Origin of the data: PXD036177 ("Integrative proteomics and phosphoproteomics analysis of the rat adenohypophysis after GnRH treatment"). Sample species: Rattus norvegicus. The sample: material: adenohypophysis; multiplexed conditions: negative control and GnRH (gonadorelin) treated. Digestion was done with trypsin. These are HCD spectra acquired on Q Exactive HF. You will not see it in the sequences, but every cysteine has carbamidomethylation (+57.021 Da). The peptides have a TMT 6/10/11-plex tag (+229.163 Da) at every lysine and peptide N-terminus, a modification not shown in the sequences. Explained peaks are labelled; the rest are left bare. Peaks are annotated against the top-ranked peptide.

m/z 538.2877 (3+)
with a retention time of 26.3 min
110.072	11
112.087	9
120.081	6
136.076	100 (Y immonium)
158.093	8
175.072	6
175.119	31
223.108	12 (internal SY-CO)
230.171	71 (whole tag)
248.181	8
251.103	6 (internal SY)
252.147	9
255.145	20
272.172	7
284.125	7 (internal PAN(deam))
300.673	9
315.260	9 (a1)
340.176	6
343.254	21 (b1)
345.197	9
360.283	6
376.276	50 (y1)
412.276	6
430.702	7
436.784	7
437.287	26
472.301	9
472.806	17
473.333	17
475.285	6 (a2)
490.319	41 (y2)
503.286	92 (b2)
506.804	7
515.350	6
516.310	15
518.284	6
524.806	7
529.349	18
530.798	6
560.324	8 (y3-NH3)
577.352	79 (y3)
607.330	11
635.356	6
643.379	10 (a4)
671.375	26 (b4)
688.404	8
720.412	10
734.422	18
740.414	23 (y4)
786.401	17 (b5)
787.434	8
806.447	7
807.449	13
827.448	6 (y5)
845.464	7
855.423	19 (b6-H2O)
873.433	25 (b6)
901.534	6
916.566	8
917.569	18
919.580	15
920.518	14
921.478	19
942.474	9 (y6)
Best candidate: LCPAN(deam)SYSNK
Certainty: firm
Molecular formula: C64[13C]8H115N15[15N]2O22S
Precursor error: +5.0 ppm
Bonds covered: 8 of 9
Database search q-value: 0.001